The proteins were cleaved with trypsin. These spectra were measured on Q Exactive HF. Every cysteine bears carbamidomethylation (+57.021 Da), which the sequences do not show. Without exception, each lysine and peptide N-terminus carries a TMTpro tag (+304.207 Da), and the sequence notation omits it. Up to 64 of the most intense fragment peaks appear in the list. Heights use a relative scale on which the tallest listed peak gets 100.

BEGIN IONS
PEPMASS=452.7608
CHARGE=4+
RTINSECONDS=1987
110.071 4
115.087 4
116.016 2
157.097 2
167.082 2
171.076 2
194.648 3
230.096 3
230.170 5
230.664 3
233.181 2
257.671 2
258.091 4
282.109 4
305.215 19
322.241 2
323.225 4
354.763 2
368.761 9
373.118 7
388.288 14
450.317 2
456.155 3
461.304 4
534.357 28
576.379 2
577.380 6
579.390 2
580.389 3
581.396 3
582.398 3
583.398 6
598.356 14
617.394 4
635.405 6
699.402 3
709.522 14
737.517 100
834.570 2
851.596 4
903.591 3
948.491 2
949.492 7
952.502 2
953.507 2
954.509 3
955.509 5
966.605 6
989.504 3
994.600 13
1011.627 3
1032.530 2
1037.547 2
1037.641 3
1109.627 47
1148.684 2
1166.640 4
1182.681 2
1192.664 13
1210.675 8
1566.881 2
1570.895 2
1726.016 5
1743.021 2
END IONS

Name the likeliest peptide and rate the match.
KPCDTM(ox)K [secure]

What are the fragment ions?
[(230.096, "internal PC-CO"), (258.091, "internal PC"), (305.215, "tag ion"), (373.118, "internal PCD"), (534.357, "y2-CH4SO"), (598.356, "y2"), (635.405, "y3-CH4SO"), (699.402, "y3"), (709.522, "a1"), (737.517, "b1"), (834.570, "b2"), (966.605, "a3"), (994.600, "b3"), (1109.627, "b4"), (1182.681, "a5"), (1192.664, "b5-H2O"), (1210.675, "b5")]